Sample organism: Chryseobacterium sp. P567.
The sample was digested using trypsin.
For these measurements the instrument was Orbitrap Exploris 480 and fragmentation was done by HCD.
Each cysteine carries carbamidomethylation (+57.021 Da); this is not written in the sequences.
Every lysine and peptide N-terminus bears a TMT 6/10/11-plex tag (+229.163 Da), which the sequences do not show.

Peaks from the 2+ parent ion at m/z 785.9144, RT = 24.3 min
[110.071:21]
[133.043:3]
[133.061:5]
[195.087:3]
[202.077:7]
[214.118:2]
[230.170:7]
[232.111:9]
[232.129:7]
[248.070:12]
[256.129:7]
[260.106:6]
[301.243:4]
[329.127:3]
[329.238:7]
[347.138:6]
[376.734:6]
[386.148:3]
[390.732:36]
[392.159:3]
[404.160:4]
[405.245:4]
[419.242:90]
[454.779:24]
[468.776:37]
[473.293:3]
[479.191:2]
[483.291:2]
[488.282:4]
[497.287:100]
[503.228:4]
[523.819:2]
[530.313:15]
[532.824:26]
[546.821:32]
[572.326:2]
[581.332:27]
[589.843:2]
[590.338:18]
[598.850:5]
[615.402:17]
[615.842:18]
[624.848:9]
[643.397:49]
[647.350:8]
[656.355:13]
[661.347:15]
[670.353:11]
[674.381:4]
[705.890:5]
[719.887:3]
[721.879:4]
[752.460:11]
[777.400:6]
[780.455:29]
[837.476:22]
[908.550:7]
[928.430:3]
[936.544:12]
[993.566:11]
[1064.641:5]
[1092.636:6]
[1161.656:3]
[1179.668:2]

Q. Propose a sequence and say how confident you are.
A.
1) VSGGLHGVGVSCVN	99%

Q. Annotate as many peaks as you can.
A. 133.061 (y1); 232.129 (y2); 392.159 (y3); 479.191 (y4); 928.430 (y9); 329.238 (b1); 473.293 (b3); 530.313 (b4); 643.397 (b5); 780.455 (b6); 837.476 (b7); 419.242 (b7 2+); 936.544 (b8); 468.776 (b8 2+); 993.566 (b9); 497.287 (b9 2+); 1092.636 (b10); 546.821 (b10 2+); 1179.668 (b11); 590.338 (b11 2+); 670.353 (b12 2+); 719.887 (b13 2+); 214.118 (y2-H2O); 488.282 (b9-H2O 2+); 1161.656 (b11-H2O); 581.332 (b11-H2O 2+); 661.347 (b12-H2O 2+); 301.243 (a1); 615.402 (a5); 752.460 (a6); 908.550 (a8); 1064.641 (a10); 777.400 (prec-NH3 2+); 195.087 (internal HG); 232.111 (internal CV-CO); 248.070 (internal SC); 260.106 (internal CV); 329.127 (internal VSC-H2O); 347.138 (internal VSC); 404.160 (internal GVSC); 110.071 (imm(H)); 133.043 (imm(C(cam))); 230.170 (tag ion)

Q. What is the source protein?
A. DNA gyrase subunit B (gyrB, A0A3G5Z5C6, Chryseobacterium indologenes), residues 111 to 124 (shared; other genes: 1).